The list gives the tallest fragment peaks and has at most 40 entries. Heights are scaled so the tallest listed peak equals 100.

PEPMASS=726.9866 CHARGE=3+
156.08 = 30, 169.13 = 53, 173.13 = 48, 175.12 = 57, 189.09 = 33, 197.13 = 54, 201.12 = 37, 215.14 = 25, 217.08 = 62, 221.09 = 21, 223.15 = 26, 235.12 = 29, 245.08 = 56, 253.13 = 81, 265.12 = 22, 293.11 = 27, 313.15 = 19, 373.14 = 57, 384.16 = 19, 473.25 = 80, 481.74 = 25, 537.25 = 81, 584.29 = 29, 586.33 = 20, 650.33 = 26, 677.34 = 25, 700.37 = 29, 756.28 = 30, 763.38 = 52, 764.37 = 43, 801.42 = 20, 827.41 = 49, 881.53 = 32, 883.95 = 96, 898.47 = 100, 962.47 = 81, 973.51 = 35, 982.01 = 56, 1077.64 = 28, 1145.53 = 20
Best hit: DEQYGYITSC(cam)PTNLGTGM(ox)R
Posterior probability: 0.90
Chemical formula: C90H139N25O34S2; Theoretical neutral mass: 2177.9358 Da; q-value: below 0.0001; Observed mass: 2177.938 Da
Peak labels:
156.08 = 30 = unassigned, 169.13 = 53 = unassigned, 173.13 = 48 = unassigned, 175.12 = 57 = y1, 189.09 = 33 = unassigned, 197.13 = 54 = unassigned, 201.12 = 37 = unassigned, 215.14 = 25 = unassigned, 217.08 = 62 = a2, 221.09 = 21 = unassigned, 223.15 = 26 = unassigned, 235.12 = 29 = unassigned, 245.08 = 56 = b2, 253.13 = 81 = unassigned, 265.12 = 22 = unassigned, 293.11 = 27 = unassigned, 313.15 = 19 = internal-PTN, 373.14 = 57 = b3, 384.16 = 19 = internal-YGY, 473.25 = 80 = y5-CH4SO, 481.74 = 25 = y9^2, 537.25 = 81 = y5, 584.29 = 29 = unassigned, 586.33 = 20 = y6-CH4SO, 650.33 = 26 = y6, 677.34 = 25 = unassigned, 700.37 = 29 = y7-CH4SO, 756.28 = 30 = b6, 763.38 = 52 = unassigned, 764.37 = 43 = y7, 801.42 = 20 = y8-CH4SO, 827.41 = 49 = unassigned, 881.53 = 32 = unassigned, 883.95 = 96 = unassigned, 898.47 = 100 = y9-CH4SO, 962.47 = 81 = y9, 973.51 = 35 = unassigned, 982.01 = 56 = unassigned, 1077.64 = 28 = unassigned, 1145.53 = 20 = y11-CH4SO

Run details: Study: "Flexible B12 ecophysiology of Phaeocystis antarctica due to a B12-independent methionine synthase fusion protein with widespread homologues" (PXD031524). The analysed material came from Phaeocystis antarctica. Digestion: trypsin. Acquired on Q Exactive.